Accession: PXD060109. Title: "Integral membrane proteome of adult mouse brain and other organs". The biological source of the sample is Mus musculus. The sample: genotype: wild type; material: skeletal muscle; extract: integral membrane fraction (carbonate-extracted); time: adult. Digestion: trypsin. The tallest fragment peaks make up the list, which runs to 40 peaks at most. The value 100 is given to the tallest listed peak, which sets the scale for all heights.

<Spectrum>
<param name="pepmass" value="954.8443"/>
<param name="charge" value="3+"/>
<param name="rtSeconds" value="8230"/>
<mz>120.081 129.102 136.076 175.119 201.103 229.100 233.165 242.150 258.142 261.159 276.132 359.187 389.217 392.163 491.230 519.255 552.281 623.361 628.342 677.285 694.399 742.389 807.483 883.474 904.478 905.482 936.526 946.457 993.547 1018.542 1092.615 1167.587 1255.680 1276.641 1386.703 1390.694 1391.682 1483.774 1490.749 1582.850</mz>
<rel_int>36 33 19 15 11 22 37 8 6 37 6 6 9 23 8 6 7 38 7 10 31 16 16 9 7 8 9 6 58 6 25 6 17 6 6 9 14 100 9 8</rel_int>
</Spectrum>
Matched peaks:
m/z 175.119: y1 +R
m/z 623.361: y5
m/z 694.399: y6 +A
m/z 807.483: y7 +I
m/z 936.526: y8 +E
m/z 993.547: y9 +G
m/z 1092.615: y10 +V
m/z 1255.680: y11 +Y
m/z 628.342: y11++
m/z 1483.774: y13 +PM
m/z 742.389: y13++
m/z 1582.850: y14 +V
m/z 261.159: b2 +FL
m/z 233.165: a2
m/z 201.103: int. PM-CO
m/z 229.100: int. PM
m/z 242.150: int. IGA
m/z 258.142: int. SGL
m/z 392.163: int. PMY
m/z 491.230: int. VPMY
m/z 120.081: F immonium
m/z 136.076: Y immonium
Candidate peptides:
  FLIGAYSGLTSGLVPMYVGEIAPTHLR: very strong, 99%
Modified residues: none; Precursor mass error: -1.4 ppm; Intensity explained: 77%; From protein: Solute carrier family 2, facilitated glucose transporter member 4 (Slc2a4, P14142); Location: 143-169; Precursor neutral mass: 2861.511 Da; Stretches of unproven order: F1-L2, I3-L13, P15-M16, P23-L26